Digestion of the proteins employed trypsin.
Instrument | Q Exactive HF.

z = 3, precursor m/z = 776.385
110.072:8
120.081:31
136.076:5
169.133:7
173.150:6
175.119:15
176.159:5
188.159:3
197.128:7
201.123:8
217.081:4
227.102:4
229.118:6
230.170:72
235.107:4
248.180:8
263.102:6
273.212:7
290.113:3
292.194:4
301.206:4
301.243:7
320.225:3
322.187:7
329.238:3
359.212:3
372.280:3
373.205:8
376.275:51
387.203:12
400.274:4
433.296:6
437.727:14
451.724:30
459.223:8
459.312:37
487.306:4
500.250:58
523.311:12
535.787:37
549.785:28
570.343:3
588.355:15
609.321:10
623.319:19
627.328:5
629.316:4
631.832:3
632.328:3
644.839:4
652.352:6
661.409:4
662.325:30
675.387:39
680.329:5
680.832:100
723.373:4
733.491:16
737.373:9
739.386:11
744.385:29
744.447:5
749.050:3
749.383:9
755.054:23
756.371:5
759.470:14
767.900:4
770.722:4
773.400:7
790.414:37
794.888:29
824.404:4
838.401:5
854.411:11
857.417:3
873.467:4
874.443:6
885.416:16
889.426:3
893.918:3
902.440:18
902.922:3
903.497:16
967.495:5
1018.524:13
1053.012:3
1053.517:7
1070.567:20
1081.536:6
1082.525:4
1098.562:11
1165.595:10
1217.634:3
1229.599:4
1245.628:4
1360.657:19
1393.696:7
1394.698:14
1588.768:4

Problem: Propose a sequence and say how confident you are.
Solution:
- (tmt)-EREEEPVFDLDSEM(ox)K(tmt) | high, 99%

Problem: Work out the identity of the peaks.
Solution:
mz,ion
120.081,imm(F)
169.133,PV-28 internal
197.128,PV internal
201.123,DL-28 internal
217.081,SE internal
227.102,EP internal
229.118,DL internal
230.170,cleaved tag
235.107,FD-28 internal
263.102,FD internal
359.212,b1
376.275,y1
387.203,b4(2+)
451.724,b5(2+)
459.223,PVFD internal
459.312,y2-64
500.250,b6(2+)
523.311,y2
549.785,b7(2+)
588.355,y3-64
623.319,b8(2+)
627.328,b3-17
652.352,y3
675.387,y4-64
680.832,b9(2+)
737.373,b10(2+)
739.386,y4
755.054,p-64(3+)
756.371,b4-17
773.400,b4
790.414,y5-64
794.888,b11(2+)
838.401,b12(2+)
854.411,y5
874.443,a5
885.416,b5-17
893.918,b13-18(2+)
902.440,b5
902.922,b13(2+)
903.497,y6-64
967.495,y6
1018.524,y7-64
1070.567,a7
1081.536,b7-17
1082.525,y7
1098.562,b7
1165.595,y8-64
1217.634,a8
1229.599,y8
1245.628,b8
1360.657,b9
1588.768,b11

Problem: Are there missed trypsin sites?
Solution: Yes: after R2 (1 in all).